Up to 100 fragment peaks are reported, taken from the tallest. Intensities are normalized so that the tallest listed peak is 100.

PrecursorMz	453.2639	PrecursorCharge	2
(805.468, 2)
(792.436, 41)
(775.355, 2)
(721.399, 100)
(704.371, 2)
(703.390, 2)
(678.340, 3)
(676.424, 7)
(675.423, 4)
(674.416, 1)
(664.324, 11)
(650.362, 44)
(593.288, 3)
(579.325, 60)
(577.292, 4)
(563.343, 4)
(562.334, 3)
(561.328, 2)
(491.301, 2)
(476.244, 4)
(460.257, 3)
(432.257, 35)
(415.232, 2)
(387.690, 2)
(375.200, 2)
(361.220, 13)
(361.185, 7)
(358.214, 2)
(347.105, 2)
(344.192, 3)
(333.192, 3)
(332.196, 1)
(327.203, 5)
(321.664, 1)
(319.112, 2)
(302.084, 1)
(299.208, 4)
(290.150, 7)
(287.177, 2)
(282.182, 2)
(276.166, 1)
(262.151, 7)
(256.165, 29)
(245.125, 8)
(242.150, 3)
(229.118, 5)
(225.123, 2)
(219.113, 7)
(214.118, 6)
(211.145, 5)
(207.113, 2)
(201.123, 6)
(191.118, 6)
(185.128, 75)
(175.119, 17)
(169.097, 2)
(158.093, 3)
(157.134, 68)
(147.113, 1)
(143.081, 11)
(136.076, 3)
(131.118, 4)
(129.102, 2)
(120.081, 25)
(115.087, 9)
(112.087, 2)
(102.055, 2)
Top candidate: LAAAFAVSR (prob. 99%)
Modified residues: none; Chemical formula: C41H68N12O11; Precursor mass error: +0.2 ppm; Matched intensity: 84%; Cleavages seen: 8 of 8; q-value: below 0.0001; Source protein: Trifunctional enzyme subunit beta, mitochondrial (HADHB, P55084); Taxon: Homo sapiens; Neutral mass: 904.513 Da
Ion assignments:
175.119,y1
262.151,y2
361.220,y3
432.257,y4
579.325,y5
650.362,y6
721.399,y7
792.436,y8
185.128,b2
256.165,b3
327.203,b4
158.093,y1-NH3
245.125,y2-NH3
344.192,y3-NH3
415.232,y4-NH3
703.390,y7-H2O
704.371,y7-NH3
157.134,a2
299.208,a4
115.087,int. AA-CO
143.081,int. AA
191.118,int. AF-CO
214.118,int. AAA
219.113,int. AF
290.150,int. AAF
361.185,int. AAAF
112.087,Imm-R-NH3
120.081,Imm-F

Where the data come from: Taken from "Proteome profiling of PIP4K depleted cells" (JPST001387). Sample species: Homo sapiens. The protease here was trypsin. Spectra were acquired on Q Exactive.